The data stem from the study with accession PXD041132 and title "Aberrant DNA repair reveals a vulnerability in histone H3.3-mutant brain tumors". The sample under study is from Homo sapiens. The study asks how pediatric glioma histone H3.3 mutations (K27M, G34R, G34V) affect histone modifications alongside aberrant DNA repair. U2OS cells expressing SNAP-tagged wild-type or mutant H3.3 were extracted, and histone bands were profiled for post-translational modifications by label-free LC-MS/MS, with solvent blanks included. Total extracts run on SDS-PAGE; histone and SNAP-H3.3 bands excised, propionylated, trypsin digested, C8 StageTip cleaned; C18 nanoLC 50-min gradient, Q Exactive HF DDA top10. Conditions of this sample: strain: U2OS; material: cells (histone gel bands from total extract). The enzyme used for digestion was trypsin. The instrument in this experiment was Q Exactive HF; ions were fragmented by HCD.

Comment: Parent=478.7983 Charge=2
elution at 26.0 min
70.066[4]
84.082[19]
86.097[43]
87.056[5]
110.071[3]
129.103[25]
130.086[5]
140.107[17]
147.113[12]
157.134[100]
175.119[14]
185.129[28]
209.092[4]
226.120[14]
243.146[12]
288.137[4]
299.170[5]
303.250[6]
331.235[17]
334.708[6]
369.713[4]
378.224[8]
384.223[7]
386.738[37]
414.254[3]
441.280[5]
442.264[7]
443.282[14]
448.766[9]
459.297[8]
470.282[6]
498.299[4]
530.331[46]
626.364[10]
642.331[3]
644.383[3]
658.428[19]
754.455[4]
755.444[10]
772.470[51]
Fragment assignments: 84.082 imm. K-NH3 | 86.097 imm. L/I | 87.056 imm. N | 129.103 y1-H2O+ | 130.086 y1-NH3+ | 147.113 y1+ | 157.134 a2+ | 185.129 b2+ | 243.146 int. NK | 299.170 b3+ | 331.235 y2+ | 378.224 y6-NH3++ | 384.223 int. AQK[Propionyl] | 386.738 y6++ | 441.280 y3-H2O+ | 442.264 y3-NH3+ | 443.282 y7++ | 459.297 y3+ | 470.282 precursor-NH3++ | 530.331 y4+ | 626.364 b6+ | 658.428 y5+ | 755.444 y6-NH3+ | 772.470 y6+
Call: AINKAQK[Propionyl]K, 0.90
Precursor mass error: +0.6 ppm | Intensity explained: 83% | Source protein: Histone H2B type 1-M (H2BC14, Q99879) | Residues: 18-25 | Organism: Homo sapiens | Neutral mass: 955.582 Da | Stretches of unproven order: none